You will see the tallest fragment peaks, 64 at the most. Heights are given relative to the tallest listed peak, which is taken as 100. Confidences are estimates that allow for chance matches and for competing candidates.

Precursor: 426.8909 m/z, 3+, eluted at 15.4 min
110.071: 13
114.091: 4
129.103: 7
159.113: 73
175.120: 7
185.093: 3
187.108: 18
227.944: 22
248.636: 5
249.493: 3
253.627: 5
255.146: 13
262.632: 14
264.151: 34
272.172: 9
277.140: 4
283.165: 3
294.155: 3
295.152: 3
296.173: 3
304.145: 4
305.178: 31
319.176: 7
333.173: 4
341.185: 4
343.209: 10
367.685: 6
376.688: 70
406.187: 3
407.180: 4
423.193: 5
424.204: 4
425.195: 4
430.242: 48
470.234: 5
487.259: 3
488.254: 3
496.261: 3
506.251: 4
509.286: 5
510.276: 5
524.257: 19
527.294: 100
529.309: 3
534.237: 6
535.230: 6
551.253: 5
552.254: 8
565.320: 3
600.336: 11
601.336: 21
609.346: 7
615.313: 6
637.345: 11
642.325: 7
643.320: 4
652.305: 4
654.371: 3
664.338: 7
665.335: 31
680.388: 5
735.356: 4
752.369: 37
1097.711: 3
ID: HRETLDPSAPR - 99%
Molecular formula: C53H87N19O18; Mass error: +2.5 ppm; Explained intensity: 55%; Bond coverage: 7 of 10; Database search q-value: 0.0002; Measured neutral mass: 1277.651 Da
Matched peaks:
175.120  y1
272.172  y2
343.209  y3
430.242  y4
527.294  y5
264.151  y5 2+
642.325  y6
524.257  b4
262.632  b4 2+
637.345  b5
319.176  b5 2+
752.369  b6
376.688  b6 2+
255.146  y2-NH3
509.286  y5-H2O
277.140  b2-NH3
406.187  b3-NH3
506.251  b4-H2O
253.627  b4-H2O 2+
367.685  b6-H2O 2+
496.261  a4
609.346  a5
185.093  int(PS)
110.071  immonium H

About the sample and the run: The study's record names Mus musculus and Heterocephalus glaber. Sample details: extract: in-gel tryptic digest. Peptides were produced with trypsin as the protease. The measurements used Orbitrap Exploris 480 as the mass spectrometer and HCD for fragmentation.